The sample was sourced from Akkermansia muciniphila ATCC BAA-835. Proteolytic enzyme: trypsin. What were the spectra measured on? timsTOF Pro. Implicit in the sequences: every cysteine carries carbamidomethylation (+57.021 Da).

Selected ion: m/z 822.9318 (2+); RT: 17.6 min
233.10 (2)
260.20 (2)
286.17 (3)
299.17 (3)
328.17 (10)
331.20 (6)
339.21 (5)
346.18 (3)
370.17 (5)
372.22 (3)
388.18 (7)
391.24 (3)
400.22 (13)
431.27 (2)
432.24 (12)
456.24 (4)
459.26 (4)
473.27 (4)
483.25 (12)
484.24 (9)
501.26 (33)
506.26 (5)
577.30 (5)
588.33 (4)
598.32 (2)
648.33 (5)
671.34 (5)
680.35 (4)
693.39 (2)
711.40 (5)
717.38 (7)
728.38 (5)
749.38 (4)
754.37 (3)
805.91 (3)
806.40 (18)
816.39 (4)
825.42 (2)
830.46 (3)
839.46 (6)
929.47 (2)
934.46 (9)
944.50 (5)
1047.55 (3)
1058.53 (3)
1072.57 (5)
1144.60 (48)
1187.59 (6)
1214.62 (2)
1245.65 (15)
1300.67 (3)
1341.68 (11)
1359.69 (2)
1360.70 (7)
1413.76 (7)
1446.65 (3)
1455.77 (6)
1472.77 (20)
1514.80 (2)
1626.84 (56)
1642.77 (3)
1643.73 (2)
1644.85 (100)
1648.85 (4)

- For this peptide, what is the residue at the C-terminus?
  Lysine, symbol K.

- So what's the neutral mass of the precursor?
  Mass (neutral) 1643.849 Da, computed as (m/z − 1.00728) × 2.

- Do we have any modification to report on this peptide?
  No, nothing to report.

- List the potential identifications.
  TAINTPIQGTAADMIK
Confidence: 0.99

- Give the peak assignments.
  {"y2": 260.20, "b3": 286.17, "int AIN": 299.17, "a4": 372.22, "y3": 391.24, "b4": 400.22, "a5": 473.27, "b5-H2O": 483.25, "b5-NH3": 484.24, "b5": 501.26, "y4": 506.26, "y5": 577.30, "b6": 598.32, "y6": 648.33, "y13-H2O 2+": 671.34, "y13 2+": 680.35, "b7-H2O": 693.39, "b7": 711.40, "y14-NH3 2+": 728.38, "y7": 749.38, "y8": 806.40, "b8": 839.46, "y9": 934.46, "y10": 1047.55, "y11": 1144.60, "y12": 1245.65, "y13-H2O": 1341.68, "y13": 1359.69, "y14": 1472.77, "precursor": 1644.85}
Probable second peptide in the scan: MTLIDQNIEGVTPSK, 2+, precursor 823.42. Ions: y3 331.20, b3 346.18, y4 432.24, b4 459.26, y6 588.33, y7 717.38, b7 816.39, y8 830.46, b8 929.47, y9 944.50, y10 1072.57, y11 1187.59, y12 1300.67, y13 1413.76, y14 1514.80